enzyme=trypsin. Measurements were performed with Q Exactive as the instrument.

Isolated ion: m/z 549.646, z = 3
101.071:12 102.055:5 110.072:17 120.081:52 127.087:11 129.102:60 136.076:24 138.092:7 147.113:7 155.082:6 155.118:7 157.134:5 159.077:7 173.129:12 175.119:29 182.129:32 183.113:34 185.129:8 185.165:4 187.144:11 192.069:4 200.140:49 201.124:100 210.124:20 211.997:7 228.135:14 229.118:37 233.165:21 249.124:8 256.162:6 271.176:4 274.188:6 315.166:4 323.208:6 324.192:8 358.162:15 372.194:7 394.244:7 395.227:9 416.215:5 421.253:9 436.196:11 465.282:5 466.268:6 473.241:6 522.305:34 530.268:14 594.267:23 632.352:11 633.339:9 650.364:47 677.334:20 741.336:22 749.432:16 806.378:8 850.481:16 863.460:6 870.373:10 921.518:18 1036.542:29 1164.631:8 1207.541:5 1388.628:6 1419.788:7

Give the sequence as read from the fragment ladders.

For the precursor at m/z 549.646 in charge state 3+, the neutral mass is 1645.916 Da.

Here is the y series, read from the C-terminus and starting from water plus a proton (19.018):
y1 175.119: +156.101 = R
y2 274.188: +99.069 = V
y3 421.253: +147.065 = F
y4 522.305: +101.052 = T
y5 650.364: +128.059 = Q
y6 749.432: +99.068 = V
y7 850.481: +101.049 = T
y8 921.518: +71.037 = A
y9 1036.542: +115.024 = maybe D
y10 1164.631: +128.089 = K
y? 1419.788: +255.157 = a gap consistent with R + V
Gap between the last y ion and the whole peptide (MH+): 227.14 = a gap consistent with A + R, or L/I + N, or Q + V

Sequence with mass gaps: (227.14 Da)(255.157 Da)K(115.024 Da)ATVQTFVR.

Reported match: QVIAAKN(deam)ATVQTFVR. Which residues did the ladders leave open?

QV accounts for the 227.14 gap (calc. 227.127).
IAA accounts for the 255.157 gap (calc. 255.158).
N(deam) accounts for the 115.024 gap (calc. 115.027).
Calculated mass 1645.915 Da; observed 1645.916 Da.

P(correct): 95%
Fragment ions: a1+ at 101.071 | immonium F at 120.081 | int. IA-CO at 157.134 | int. TV-CO at 173.129 | y1+ at 175.119 | int. TV-H2O at 183.113 | int. IA at 185.129 | a2+ at 200.140 | int. TV at 201.124 | b2-H2O+ at 210.124 | b2+ at 228.135 | int. TF at 249.124 | int. AAK at 271.176 | y2+ at 274.188 | int. AKN(deam) at 315.166 | b3-H2O+ at 323.208 | b3-NH3+ at 324.192 | b4-H2O+ at 394.244 | b4-NH3+ at 395.227 | int. KN(deam)AT at 416.215 | y3+ at 421.253 | b5-H2O+ at 465.282 | b5-NH3+ at 466.268 | y4+ at 522.305 | y5-H2O+ at 632.352 | y5-NH3+ at 633.339 | y5+ at 650.364 | y6+ at 749.432 | y7+ at 850.481 | y8+ at 921.518 | y9+ at 1036.542 | y10+ at 1164.631 | y13+ at 1419.788